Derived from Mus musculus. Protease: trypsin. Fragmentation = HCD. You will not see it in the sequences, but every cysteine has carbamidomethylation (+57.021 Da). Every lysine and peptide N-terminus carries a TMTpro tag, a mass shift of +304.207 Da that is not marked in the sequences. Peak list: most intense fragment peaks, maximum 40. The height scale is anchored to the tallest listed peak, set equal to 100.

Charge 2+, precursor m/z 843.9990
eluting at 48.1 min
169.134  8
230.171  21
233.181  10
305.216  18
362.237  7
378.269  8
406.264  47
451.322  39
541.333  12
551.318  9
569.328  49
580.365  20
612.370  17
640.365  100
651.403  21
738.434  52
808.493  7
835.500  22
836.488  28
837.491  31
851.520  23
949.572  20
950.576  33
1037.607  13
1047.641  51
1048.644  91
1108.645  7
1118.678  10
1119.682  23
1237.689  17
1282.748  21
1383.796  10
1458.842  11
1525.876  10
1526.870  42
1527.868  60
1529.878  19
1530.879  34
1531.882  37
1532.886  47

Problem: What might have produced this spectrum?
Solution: TYAPVISAEK [firm]

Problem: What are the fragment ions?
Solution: 305.216: cleaved tag, 378.269: a1, 406.264: b1, 451.322: y1, 541.333: a2, 551.318: b2-18, 569.328: b2, 580.365: y2, 612.370: a3, 640.365: b3, 651.403: y3, 738.434: y4, 808.493: a5, 836.488: b5, 851.520: y5, 949.572: b6, 1047.641: y7, 1118.678: y8

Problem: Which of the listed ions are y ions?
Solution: y1, y2, y3, y4, y5, y7 and y8.

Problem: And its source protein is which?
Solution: Tubulin alpha-1A chain (Tuba1a, P68369), residues 271 to 280 (not unique: other genes encoding it, 6).

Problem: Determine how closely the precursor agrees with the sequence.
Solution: Theoretical m/z 843.9997; mass error -0.9 ppm.